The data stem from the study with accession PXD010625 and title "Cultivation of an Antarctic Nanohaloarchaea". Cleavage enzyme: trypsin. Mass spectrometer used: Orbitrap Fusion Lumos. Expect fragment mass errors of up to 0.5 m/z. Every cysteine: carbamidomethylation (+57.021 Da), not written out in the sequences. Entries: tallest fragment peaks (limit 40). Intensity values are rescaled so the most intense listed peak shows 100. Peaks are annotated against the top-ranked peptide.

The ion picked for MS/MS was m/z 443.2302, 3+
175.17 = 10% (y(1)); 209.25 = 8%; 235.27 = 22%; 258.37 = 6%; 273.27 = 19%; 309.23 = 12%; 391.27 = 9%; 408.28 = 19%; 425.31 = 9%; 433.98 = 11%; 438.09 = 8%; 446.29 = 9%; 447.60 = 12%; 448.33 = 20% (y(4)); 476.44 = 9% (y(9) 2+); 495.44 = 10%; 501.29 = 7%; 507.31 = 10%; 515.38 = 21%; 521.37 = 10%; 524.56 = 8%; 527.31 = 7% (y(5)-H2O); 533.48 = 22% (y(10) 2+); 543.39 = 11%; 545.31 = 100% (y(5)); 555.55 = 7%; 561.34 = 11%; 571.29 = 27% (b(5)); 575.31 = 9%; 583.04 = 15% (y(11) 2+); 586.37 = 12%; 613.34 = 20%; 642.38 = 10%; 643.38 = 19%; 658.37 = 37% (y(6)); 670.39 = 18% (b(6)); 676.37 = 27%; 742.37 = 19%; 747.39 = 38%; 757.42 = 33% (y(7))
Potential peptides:
1. YVNGHVLPSADR | favoured
2. YVNGHVLPGTDR | outside chance